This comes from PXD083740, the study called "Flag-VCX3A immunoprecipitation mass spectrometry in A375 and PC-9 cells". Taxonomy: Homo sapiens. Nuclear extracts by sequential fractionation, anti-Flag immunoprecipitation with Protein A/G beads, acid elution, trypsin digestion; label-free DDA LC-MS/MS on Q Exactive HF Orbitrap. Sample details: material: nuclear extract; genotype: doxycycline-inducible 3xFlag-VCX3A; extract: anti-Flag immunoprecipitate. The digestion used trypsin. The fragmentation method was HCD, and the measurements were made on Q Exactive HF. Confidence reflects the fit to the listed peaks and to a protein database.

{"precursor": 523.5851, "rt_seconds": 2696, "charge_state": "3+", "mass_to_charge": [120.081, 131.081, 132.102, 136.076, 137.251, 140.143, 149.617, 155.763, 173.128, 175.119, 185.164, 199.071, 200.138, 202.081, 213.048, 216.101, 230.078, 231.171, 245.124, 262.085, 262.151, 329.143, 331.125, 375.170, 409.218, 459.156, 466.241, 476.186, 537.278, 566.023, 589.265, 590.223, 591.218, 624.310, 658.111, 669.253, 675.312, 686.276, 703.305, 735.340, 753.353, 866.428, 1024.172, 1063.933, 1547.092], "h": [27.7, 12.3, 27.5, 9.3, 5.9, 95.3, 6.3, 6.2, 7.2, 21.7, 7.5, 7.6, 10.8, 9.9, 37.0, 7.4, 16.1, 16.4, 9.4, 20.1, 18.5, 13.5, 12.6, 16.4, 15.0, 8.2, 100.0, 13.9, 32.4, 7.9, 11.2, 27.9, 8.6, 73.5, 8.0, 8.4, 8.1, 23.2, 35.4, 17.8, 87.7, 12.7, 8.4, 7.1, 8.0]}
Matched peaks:
175.119 → y(1)
262.151 → y(2)
409.218 → y(3)
466.241 → y(4)
537.278 → y(5)
624.310 → y(6)
753.353 → y(7)
866.428 → y(8)
230.078 → b(2)
329.143 → b(3)
476.186 → b(4)
590.223 → b(5)
703.305 → b(6)
245.124 → y(2)-NH3
735.340 → y(7)-H2O
213.048 → b(2)-NH3
459.156 → b(4)-NH3
686.276 → b(6)-NH3
202.081 → a(2)
675.312 → a(6)
262.085 → int(M[+15.9949]N)
375.170 → int(M[+15.9949]NL)
120.081 → immonium F
Suggested sequence: NDVM[+15.9949]NLLESAGFSR (very high, 99%)
Mods: oxidation on M4
Calculated mass: 1567.7301 Da
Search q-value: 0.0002
Source protein: Structural maintenance of chromosomes protein 3 (SMC3, Q9UQE7)
Position in protein: 119-132
Stretches of unproven order: N1-D2